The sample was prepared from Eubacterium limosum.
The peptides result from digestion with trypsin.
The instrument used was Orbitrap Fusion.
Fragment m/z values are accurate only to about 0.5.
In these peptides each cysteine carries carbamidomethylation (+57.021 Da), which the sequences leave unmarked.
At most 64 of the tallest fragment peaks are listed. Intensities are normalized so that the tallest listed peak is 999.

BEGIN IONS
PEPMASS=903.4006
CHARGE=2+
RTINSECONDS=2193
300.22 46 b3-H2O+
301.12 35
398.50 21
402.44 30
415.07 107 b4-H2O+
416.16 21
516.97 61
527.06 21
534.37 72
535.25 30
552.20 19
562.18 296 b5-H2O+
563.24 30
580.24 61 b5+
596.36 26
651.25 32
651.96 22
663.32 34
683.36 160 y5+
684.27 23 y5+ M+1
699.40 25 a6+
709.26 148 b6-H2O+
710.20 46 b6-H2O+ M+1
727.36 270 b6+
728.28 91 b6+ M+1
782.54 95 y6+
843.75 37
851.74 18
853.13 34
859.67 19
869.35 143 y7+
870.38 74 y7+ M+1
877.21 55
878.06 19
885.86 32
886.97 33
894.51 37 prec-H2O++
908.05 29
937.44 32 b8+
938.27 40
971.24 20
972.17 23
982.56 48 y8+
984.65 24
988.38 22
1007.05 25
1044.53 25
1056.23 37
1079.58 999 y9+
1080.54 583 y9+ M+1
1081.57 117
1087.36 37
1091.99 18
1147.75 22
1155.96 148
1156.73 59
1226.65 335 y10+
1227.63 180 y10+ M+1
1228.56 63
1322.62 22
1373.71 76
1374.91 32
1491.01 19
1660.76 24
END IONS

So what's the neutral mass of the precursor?
1804.787 Da, i.e. (m/z − 1.00728) × 2.

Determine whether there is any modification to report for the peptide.
Nope.

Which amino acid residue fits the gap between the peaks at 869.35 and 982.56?
Measured gap 113.21 versus residue mass 113.08: a match to leucine or isoleucine (L/I).

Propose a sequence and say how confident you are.
EGMDFFPLSVDYEEK [confident, 99%]

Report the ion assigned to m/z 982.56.
The ion observed at m/z 982.56 is y8+. It represents the last 8 residues (LSVDYEEK), charge 1+.

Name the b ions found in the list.
b5, b6 and b8.

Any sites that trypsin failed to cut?
Missed sites: 0.